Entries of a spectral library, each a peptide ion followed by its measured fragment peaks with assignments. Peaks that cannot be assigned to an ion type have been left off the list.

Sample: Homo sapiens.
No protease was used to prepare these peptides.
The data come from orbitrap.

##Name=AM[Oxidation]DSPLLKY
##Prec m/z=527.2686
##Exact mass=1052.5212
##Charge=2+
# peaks
84.081 ; intensité 40 <immonium K-17>
86.097 ; intensité 100 <immonium L/I>
136.076 ; intensité 89 <immonium Y>
155.081 ; intensité 23 <b2-64>
182.081 ; intensité 76 <y1>
219.079 ; intensité 35 <b2>
270.108 ; intensité 12 <b3-64>
282.110 ; intensité 5 <internal DSP-18>
293.150 ; intensité 9 <y2-17>
298.177 ; intensité 15 <internal SPL>
300.119 ; intensité 9 <internal DSP>
310.176 ; intensité 89 <y2>
324.228 ; intensité 18 <internal PLL>
334.108 ; intensité 12 <b3>
350.100 ; intensité 7 <internal M[Oxidation]DS>
403.126 ; intensité 4 <b4-18>
411.261 ; intensité 5 <internal SPLL>
413.202 ; intensité 38 <internal DSPL>
421.139 ; intensité 12 <b4>
423.260 ; intensité 21 <y3>
452.325 ; intensité 19 <internal PLLK>
495.270 ; intensité 6 <precursor-64^2>
518.193 ; intensité 4 <b5>
567.277 ; intensité 17 <b6-64>
631.275 ; intensité 8 <b6>
633.394 ; intensité 47 <y5>
680.359 ; intensité 26 <b7-64>
703.399 ; intensité 11 <y6-17>
720.427 ; intensité 24 <y6>
744.357 ; intensité 4 <b7>
835.456 ; intensité 58 <y7>
END
Estimated confidence: 0.99

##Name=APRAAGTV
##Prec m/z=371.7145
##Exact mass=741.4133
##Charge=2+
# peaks
70.066 ; intensité 21 <immonium P>
72.082 ; intensité 100 <immonium V>
74.061 ; intensité 22 <immonium T>
100.076 ; intensité 3 <y1-18>
118.086 ; intensité 73 <y1>
141.102 ; intensité 5 <a2>
201.123 ; intensité 5 <y2-18>
219.134 ; intensité 13 <y2>
258.145 ; intensité 7 <y3-18>
396.233 ; intensité 7 <b4>
439.276 ; intensité 9 <a5>
453.255 ; intensité 6 <internal PRAAG>
467.272 ; intensité 17 <b5>
496.297 ; intensité 6 <a6>
524.294 ; intensité 57 <b6>
554.306 ; intensité 8 <internal PRAAGT>
556.317 ; intensité 3 <y6-18>
597.347 ; intensité 51 <a7>
607.330 ; intensité 36 <b7-18>
625.340 ; intensité 44 <b7>
653.371 ; intensité 22 <y7-18>
671.381 ; intensité 6 <y7>
END
Estimated confidence: 0.99

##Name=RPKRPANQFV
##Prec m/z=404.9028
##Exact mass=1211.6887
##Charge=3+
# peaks
84.045 ; intensité 12 <immonium Q-17>
84.081 ; intensité 22 <immonium K-17>
101.071 ; intensité 4 <immonium Q>
112.087 ; intensité 3 <immonium R-17>
118.086 ; intensité 14 <y1>
120.081 ; intensité 71 <immonium F>
247.143 ; intensité 1 <y2-18>
254.161 ; intensité 3 <b2>
265.154 ; intensité 4 <y2>
353.726 ; intensité 3 <b6^2>
465.771 ; intensité 2 <b8-18^2>
539.797 ; intensité 3 <b9-17^2>
803.460 ; intensité 6 <b7-17>
820.488 ; intensité 41 <b7>
920.551 ; intensité 61 <a8>
931.521 ; intensité 14 <b8-17>
948.547 ; intensité 100 <b8>
END
Estimated confidence: 0.99